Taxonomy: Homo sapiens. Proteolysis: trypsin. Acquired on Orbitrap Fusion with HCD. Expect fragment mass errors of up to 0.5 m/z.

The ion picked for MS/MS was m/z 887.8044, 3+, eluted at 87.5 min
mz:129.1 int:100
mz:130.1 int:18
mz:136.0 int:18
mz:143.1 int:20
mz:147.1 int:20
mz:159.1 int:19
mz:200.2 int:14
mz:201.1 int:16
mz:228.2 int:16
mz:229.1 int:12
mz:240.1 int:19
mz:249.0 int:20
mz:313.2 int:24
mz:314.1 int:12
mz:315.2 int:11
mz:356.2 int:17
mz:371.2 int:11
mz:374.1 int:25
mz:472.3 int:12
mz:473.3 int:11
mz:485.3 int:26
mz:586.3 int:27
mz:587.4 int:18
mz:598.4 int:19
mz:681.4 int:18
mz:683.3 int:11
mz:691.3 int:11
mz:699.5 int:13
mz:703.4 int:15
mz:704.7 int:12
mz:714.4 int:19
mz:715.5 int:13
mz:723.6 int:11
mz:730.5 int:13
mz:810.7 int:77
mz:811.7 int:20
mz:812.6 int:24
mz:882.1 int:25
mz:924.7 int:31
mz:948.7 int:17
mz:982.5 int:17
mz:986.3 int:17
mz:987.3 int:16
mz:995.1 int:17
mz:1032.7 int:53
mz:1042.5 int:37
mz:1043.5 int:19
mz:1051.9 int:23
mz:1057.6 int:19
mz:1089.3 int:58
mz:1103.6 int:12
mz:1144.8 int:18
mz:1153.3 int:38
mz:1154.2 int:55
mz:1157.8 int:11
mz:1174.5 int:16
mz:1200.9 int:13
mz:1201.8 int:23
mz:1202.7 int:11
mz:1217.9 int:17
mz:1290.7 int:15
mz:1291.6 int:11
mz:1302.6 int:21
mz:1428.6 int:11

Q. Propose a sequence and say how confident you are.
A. GGLKELTDLDYRPIAMQSLWNIK (0.99)

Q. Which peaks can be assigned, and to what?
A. 147.1 [y1], 374.1 [y3], 810.7 [y13++], 924.7 [y15++], 982.5 [y16++], 1032.7 [y17++], 1089.3 [y18++], 1153.3 [y19++], 1217.9 [y20++], 1302.6 [y22++], 228.2 [b3], 356.2 [b4], 485.3 [b5], 598.4 [b6], 699.5 [b7], 1042.5 [b10], 995.1 [b18++], 1051.9 [b19++], 1201.8 [b21++], 129.1 [y1-H2O], 200.2 [a3], 681.4 [b7-H2O or b12++], 1144.8 [b20++ or y19-H2O++], 882.1 [p-H2O+++], 136.0 [imm. Y], 159.1 [imm. W], 1043.5 [b10 isotope]

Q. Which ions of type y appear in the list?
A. y1, y3, y13, y15, y16, y17, y18, y19, y20 and y22.